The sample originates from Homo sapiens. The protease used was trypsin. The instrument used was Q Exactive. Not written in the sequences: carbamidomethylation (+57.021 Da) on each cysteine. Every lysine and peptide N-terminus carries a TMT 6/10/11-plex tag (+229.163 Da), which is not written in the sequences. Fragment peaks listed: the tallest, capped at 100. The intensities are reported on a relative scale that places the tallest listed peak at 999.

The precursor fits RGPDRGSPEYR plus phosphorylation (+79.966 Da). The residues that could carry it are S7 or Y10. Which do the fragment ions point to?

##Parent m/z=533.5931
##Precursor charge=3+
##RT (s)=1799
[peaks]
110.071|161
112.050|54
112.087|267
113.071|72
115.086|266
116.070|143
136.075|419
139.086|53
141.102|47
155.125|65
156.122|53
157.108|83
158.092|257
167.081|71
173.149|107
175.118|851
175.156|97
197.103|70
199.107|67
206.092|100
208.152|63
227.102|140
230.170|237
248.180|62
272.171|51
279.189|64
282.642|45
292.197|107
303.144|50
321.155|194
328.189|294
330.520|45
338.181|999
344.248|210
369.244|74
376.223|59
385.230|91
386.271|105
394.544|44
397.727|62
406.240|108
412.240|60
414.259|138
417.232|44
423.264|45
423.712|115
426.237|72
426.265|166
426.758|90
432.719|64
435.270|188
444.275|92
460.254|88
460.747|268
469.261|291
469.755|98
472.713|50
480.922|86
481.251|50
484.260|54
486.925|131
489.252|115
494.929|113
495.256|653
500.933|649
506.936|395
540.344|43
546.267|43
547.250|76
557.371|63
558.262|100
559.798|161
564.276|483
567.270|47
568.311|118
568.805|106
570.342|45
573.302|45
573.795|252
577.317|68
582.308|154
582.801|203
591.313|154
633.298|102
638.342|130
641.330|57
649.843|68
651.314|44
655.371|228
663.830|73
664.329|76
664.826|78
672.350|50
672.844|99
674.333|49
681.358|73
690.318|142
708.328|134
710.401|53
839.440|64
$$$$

S7, not Y10, is consistent with y4²⁺ at 282.642, y2 at 338.181 and y4 at 564.276. Site: S7. Peptide: RGPDRGS[Phospho]PEYR.

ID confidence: 99%
Peak assignments:
338.181 → y2
175.118 → y1
500.933 → precursor-H3PO4³⁺
564.276 → y4
136.075 → Imm-Y
328.189 → b4²⁺
469.261 → b7-H3PO4²⁺
112.087 → Imm-R-NH3
158.092 → y1-NH3
230.170 → whole tag
655.371 → b4
321.155 → y2-NH3
426.265 → b2-NH3
582.308 → b9-H3PO4²⁺
690.318 → y6-H3PO4
227.102 → int(PE)
638.342 → b4-NH3
423.712 → y7-H3PO4²⁺
406.240 → b5²⁺
386.271 → b1
633.298 → y5-H3PO4
558.262 → b8-NH3²⁺
157.108 → y1-H2O
547.250 → y4-NH3
426.237 → b6-NH3²⁺
199.107 → int(PE-CO)
397.727 → b5-NH3²⁺
282.642 → y4²⁺
540.344 → b3
546.267 → y4-H2O